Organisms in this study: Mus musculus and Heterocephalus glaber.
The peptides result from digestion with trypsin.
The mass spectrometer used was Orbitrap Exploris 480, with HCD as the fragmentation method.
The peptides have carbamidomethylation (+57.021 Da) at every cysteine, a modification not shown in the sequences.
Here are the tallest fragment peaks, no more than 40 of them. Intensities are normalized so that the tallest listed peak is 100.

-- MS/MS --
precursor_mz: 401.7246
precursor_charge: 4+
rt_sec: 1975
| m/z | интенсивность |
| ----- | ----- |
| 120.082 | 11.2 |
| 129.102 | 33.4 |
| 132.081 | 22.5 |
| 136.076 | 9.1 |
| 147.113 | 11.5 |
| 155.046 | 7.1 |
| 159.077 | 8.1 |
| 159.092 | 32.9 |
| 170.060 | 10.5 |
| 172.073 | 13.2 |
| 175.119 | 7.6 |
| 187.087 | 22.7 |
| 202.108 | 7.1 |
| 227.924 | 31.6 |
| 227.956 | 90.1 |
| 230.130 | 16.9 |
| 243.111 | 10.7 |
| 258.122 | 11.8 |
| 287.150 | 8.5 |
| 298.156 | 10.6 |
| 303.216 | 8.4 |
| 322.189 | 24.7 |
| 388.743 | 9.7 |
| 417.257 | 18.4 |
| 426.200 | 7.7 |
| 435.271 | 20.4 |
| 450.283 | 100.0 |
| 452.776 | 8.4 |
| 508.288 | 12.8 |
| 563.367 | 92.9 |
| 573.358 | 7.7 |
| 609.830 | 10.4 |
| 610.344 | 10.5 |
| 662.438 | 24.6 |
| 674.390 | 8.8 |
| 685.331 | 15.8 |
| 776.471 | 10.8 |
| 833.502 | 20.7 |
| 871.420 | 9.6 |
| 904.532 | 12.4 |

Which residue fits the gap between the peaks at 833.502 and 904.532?
The two peaks differ by 71.030; this matches alanine (A), residue mass 71.037.

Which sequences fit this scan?
AWKADQAGNVIFRK
How sure: secure, 99%
Other candidates: -

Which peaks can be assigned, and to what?
120.082 imm F, 129.102 y1-H2O, 147.113 y1, 159.092 imm W, 172.073 internal GN, 230.130 a2, 243.111 internal AGN, 258.122 b2, 303.216 y2, 388.743 y6²⁺, 417.257 y7²⁺, 450.283 y3, 452.776 y8²⁺, 508.288 y9-NH3²⁺, 563.367 y4, 609.830 y11²⁺, 662.438 y5, 776.471 y6, 833.502 y7, 904.532 y8

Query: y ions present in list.
y1, y2, y3, y4, y5, y6, y7, y8 and y11.

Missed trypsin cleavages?
2 altogether: after K3 and R13.

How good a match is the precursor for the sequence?
A theoretical m/z of 401.7230 puts the error at +3.9 ppm.